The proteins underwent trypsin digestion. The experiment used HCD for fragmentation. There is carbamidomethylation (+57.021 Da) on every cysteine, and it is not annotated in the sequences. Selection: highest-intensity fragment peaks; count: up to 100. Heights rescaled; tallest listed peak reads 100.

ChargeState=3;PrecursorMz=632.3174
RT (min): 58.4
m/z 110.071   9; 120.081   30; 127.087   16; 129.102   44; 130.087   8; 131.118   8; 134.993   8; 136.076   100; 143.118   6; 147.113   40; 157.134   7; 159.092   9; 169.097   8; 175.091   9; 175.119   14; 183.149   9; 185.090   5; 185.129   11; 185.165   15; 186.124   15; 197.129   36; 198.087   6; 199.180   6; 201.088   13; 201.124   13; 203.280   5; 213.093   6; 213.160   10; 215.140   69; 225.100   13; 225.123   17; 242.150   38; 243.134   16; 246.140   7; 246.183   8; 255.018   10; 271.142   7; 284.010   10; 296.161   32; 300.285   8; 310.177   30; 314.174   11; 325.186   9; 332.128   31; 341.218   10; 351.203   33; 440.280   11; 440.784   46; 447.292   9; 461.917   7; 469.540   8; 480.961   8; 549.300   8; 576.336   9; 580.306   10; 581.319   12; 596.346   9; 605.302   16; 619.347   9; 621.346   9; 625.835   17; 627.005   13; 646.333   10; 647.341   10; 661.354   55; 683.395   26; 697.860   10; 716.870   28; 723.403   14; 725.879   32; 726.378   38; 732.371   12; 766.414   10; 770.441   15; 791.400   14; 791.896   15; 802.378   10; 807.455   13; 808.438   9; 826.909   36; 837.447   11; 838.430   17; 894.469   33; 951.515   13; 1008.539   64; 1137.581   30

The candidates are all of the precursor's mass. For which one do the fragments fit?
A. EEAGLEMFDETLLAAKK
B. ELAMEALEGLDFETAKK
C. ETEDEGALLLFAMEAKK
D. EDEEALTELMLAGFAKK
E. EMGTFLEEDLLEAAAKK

Answer: B
Count the b and y ions that match: 1 for A, 15 for B, 1 for C, 1 for D and 1 for E.

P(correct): 90%
Annotated peaks: y1 +K (147.113) | y4 +TAK (447.292) | y5 +E (576.336) | y6 +F (723.403) | y7 +D (838.430) | y8 +L (951.515) | y9 +G (1008.539) | y10 +E (1137.581) | y11 2+ +L (625.835) | y12 2+ +A (661.354) | y13 2+ +E (725.879) | y14 2+ +M (791.400) | y15 2+ +A (826.909) | b2 +EL (243.134) | b3 +A (314.174) | y1-H2O (129.102) | y1-NH3 (130.087) | y13-H2O 2+ (716.870) | b2-H2O (225.123) | b3-H2O (296.161) | a2 (215.140) | int AME (332.128) | immonium F (120.081) | y13 2+ M+1 (726.378) | y14 2+ M+1 (791.896)